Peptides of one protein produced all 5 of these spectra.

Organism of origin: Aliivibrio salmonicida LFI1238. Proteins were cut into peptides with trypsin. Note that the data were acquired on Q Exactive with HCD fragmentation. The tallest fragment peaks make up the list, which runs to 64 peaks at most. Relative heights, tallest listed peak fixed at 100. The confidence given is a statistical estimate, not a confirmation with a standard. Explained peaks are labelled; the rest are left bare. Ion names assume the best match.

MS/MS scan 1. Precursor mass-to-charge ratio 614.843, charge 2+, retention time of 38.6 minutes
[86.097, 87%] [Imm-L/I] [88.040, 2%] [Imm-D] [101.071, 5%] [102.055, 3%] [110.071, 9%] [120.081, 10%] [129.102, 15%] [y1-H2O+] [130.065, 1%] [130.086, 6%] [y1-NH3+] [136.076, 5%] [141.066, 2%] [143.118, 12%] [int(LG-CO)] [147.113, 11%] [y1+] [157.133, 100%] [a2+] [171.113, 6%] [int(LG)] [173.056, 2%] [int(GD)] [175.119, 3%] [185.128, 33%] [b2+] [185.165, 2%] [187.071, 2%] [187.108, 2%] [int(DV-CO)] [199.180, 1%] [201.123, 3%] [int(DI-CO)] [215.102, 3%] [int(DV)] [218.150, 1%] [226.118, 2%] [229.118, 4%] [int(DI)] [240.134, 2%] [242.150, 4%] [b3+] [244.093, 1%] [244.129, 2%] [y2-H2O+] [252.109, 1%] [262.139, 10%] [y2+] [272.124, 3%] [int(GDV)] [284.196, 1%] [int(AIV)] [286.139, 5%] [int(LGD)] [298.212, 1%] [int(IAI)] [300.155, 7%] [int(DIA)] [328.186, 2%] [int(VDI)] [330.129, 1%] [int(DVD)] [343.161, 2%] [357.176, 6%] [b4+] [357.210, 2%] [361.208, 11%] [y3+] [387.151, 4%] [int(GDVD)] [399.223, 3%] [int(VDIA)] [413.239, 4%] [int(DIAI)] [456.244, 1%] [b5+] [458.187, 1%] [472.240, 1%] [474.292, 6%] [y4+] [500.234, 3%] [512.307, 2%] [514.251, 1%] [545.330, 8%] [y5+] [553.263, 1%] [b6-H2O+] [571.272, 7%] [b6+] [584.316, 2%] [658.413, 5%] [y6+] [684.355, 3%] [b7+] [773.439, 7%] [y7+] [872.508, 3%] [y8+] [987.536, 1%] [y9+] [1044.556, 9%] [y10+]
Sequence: ALGDVDIAIVDK
Assignment confidence: confident, 99%

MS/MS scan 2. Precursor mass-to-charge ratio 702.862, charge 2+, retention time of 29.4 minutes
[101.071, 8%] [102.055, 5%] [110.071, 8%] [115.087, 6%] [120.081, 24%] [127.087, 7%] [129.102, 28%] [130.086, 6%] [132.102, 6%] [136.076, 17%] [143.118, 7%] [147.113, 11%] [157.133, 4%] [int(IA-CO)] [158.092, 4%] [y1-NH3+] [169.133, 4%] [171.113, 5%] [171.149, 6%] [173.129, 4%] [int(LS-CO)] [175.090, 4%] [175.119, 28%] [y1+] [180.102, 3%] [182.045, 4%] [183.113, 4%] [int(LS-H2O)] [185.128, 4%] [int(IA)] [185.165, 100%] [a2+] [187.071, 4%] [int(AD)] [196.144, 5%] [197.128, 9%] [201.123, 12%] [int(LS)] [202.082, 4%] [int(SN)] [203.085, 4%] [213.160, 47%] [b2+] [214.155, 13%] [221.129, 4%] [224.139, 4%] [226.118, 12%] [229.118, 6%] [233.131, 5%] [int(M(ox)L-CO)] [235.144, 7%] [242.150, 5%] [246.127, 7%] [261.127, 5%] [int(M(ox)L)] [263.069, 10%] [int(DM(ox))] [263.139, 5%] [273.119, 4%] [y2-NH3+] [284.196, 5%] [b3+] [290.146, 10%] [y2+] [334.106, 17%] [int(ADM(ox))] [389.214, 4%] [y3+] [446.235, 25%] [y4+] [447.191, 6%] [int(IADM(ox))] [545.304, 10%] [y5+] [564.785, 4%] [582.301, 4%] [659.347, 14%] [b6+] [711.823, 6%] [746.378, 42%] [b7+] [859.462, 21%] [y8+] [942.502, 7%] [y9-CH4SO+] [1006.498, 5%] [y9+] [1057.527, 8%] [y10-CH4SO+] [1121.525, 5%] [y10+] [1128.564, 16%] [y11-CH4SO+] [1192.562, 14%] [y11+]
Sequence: VIADM(ox)LSNVGVDR
Assignment confidence: confident, 99%

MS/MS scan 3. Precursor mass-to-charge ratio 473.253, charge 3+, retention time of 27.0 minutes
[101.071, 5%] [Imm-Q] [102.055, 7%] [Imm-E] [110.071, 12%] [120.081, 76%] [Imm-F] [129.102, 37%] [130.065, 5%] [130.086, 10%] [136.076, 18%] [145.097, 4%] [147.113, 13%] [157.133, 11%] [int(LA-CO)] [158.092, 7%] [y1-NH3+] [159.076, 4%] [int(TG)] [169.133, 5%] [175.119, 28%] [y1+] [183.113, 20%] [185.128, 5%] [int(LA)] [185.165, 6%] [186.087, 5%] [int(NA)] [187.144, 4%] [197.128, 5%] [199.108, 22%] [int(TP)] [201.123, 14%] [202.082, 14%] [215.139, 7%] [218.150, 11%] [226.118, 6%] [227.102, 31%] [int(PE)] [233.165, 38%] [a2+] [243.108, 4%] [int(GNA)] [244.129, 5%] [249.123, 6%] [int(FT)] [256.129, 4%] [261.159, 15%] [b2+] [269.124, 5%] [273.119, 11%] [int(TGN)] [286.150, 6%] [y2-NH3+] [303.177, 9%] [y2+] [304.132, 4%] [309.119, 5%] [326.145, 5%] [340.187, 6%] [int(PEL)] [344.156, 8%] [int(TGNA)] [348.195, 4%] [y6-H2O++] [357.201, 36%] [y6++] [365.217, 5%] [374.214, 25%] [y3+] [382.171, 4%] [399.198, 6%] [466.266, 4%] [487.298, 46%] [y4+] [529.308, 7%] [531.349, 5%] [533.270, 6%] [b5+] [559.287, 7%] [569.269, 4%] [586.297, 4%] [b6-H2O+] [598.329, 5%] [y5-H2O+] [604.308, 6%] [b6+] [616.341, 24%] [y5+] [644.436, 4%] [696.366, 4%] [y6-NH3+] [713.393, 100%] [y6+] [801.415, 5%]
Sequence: LFTGNATPELAQR
Assignment confidence: confident, 99%

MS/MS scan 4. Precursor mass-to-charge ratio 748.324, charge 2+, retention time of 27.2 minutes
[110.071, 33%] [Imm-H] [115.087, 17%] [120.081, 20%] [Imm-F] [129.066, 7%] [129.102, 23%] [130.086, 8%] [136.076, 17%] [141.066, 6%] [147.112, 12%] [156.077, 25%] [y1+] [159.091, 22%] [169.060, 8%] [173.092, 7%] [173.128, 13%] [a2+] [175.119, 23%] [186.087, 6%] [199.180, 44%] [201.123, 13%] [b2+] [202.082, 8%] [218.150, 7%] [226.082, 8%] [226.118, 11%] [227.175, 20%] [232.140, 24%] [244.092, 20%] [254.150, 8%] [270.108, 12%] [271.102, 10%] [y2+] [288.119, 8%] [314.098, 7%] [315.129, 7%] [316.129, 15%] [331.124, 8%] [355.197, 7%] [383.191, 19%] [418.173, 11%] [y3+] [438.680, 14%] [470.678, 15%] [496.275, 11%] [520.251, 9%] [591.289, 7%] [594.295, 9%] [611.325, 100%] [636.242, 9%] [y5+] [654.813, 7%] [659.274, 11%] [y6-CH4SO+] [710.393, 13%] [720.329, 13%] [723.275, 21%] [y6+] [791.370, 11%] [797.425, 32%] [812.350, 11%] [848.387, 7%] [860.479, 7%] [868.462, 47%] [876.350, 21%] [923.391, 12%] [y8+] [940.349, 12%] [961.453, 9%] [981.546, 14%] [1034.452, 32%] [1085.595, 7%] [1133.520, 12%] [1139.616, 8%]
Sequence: ISNEESISAM(ox)FDH
Assignment confidence: confident, 99%

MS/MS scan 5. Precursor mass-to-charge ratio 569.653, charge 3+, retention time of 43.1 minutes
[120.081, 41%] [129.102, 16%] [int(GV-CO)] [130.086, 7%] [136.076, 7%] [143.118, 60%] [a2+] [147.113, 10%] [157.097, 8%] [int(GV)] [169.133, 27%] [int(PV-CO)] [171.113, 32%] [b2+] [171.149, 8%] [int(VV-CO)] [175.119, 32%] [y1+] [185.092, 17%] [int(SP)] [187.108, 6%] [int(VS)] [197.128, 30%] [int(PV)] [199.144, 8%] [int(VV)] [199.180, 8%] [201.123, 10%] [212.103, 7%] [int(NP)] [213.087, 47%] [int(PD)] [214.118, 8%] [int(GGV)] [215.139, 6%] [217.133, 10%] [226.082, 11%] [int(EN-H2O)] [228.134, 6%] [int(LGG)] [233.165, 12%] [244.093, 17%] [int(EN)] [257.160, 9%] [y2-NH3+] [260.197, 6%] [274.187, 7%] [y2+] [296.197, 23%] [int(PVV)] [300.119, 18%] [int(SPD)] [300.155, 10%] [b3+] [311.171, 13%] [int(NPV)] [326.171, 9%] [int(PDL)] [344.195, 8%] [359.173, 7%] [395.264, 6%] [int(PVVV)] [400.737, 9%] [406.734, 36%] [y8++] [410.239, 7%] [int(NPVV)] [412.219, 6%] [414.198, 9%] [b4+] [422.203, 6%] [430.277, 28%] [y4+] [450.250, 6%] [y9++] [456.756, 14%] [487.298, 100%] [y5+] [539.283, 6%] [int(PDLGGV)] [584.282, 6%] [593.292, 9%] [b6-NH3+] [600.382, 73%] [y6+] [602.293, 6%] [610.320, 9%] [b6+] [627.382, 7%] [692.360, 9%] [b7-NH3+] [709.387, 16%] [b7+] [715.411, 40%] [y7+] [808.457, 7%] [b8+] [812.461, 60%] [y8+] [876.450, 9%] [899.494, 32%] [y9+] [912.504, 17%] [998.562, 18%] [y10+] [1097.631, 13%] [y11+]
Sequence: GLENPVVVSPDLGGVVR
Assignment confidence: confident, 99%

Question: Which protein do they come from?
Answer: Ribose-phosphate pyrophosphokinase (prs, B6EHH1).

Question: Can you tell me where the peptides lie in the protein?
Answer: LFTGNATPELAQR (23-35), VIADMLSNVGVDR (129-141), GLENPVVVSPDLGGVVR (177-193), ALGDVDIAIVDK (200-211), ISNEESISAMFDH (320-332).

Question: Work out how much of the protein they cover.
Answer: Sequence coverage is 20% (68 of 332 residues).